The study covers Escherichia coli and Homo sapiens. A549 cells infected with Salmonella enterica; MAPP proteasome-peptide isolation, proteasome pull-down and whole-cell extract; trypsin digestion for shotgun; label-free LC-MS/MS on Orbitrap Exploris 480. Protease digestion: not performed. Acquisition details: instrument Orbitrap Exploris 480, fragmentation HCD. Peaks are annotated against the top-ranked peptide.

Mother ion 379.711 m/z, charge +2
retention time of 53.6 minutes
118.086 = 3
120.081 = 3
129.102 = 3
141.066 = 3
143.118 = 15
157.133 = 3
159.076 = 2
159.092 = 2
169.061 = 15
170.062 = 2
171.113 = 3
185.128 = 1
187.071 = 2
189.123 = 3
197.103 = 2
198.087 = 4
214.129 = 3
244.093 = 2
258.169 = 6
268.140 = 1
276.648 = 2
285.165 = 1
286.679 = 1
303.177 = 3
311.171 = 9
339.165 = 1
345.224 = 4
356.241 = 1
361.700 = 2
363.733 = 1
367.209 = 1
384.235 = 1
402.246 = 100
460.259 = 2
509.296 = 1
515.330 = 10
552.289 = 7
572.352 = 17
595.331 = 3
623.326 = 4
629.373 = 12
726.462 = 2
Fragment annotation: y(1) +V (118.086), y(2) +A (189.123), y(3) +R (345.224), y(4) +G (402.246), y(5) +L (515.330), y(5)++ (258.169), y(6) +G (572.352), y(6)++ (286.679), y(7) +G (629.373), b(2) +EG (187.071), b(3) +G (244.093), y(2)-H2O (171.113), y(4)-H2O (384.235), b(2)-H2O (169.061), b(4)-H2O (339.165), b(6)-H2O (552.289), b(6)-H2O++ (276.648), b(7)-H2O (623.326), a(2) (159.076), int GR (214.129), int GRA (285.165), b(2)-H2O isotope (170.062)
Candidate peptides:
1) EGGLGRAV - very high
Elemental formula: C31H55N11O11 | Calculated mass: 757.4083 Da | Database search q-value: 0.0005 | Protein's organism: Homo sapiens | Observed mass: 757.407 Da | Residues the ladder does not order: none